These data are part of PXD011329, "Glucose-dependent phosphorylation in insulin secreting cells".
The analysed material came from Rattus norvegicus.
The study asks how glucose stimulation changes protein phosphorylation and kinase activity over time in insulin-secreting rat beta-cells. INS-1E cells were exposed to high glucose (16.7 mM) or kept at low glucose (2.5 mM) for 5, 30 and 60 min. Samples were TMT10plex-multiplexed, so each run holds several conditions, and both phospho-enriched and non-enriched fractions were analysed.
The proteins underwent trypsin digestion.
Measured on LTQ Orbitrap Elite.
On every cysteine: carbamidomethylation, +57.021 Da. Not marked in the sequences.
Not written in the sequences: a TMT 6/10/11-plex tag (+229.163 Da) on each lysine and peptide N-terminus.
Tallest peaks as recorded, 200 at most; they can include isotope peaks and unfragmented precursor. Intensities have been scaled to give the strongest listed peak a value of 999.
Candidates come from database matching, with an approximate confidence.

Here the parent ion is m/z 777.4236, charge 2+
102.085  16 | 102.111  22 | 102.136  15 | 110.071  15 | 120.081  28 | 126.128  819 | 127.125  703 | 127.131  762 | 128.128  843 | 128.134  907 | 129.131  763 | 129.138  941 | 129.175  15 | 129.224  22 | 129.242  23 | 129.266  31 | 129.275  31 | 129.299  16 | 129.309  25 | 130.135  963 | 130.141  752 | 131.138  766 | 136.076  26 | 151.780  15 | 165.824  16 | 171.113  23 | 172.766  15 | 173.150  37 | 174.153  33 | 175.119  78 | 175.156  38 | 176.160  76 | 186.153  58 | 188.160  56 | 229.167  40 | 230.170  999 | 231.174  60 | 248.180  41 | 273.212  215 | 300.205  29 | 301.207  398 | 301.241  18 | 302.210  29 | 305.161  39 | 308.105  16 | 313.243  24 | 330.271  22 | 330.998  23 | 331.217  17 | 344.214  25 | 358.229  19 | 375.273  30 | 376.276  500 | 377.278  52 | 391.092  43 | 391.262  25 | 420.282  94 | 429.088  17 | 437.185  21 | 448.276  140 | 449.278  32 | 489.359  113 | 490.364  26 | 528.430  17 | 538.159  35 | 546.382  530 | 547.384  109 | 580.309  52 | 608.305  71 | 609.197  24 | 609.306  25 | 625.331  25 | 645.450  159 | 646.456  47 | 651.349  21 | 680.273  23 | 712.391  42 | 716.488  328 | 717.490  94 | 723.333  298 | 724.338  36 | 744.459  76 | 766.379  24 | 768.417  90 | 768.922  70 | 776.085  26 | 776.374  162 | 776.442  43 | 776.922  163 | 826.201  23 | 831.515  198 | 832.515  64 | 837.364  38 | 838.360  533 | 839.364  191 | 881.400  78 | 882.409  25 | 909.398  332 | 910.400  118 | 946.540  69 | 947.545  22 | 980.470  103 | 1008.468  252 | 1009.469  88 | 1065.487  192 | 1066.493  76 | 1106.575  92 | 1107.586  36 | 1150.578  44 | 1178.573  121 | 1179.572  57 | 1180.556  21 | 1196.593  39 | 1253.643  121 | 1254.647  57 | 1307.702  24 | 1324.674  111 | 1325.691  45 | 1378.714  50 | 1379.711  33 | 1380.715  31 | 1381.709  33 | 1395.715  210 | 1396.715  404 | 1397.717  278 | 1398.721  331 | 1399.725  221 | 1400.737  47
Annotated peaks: 376.28 y1+ +K | 489.36 y2+ +L | 546.38 y3+ +G | 645.45 y4+ +V | 716.49 y5+ +A | 831.52 y6+ +D | 946.54 y7+ +D | 1106.58 y8+ +C | 1253.64 y9+ +F | 301.21 b1+ +A | 448.28 b2+ +F | 608.31 b3+ +C | 723.33 b4+ +D | 838.36 b5+ +D | 909.40 b6+ +A | 1008.47 b7+ +V | 1065.49 b8+ +G | 1178.57 b9+ +L | 273.21 a1+ | 420.28 a2+ | 580.31 a3+ | 881.40 a6+ | 980.47 a7+ | 1150.58 a9+ | 768.42 p-H2O++ | 171.11 int AV | 308.11 int FC | 391.09 int CDD | 538.16 int FCDD | 120.08 immonium F | 230.17 intact tag | 126.13 reporter ion | 127.13 reporter ion | 127.13 reporter ion | 128.13 reporter ion | 128.13 reporter ion | 129.13 reporter ion | 129.14 reporter ion | 130.14 reporter ion | 130.14 reporter ion | 131.14 reporter ion | 231.17 intact tag isotope | 302.21 b1+ isotope | 377.28 y1+ isotope | 449.28 b2+ isotope | 490.36 y2+ isotope | 547.38 y3+ isotope | 609.31 b3+ isotope | 646.46 y4+ isotope | 717.49 y5+ isotope | 724.34 b4+ isotope | 768.92 p-H2O++ isotope | 832.52 y6+ isotope | 839.36 b5+ isotope | 882.41 a6+ isotope | 910.40 b6+ isotope | 947.55 y7+ isotope | 1009.47 b7+ isotope | 1066.49 b8+ isotope | 1107.59 y8+ isotope | 1179.57 b9+ isotope | 1254.65 y9+ isotope
Sequence: AFCDDAVGLK (0.99)
Modifications: only the fixed ones
Theoretical neutral mass: 1552.8325 Da
Matched intensity: 81%
Organism: Rattus norvegicus
Observed mass: 1552.833 Da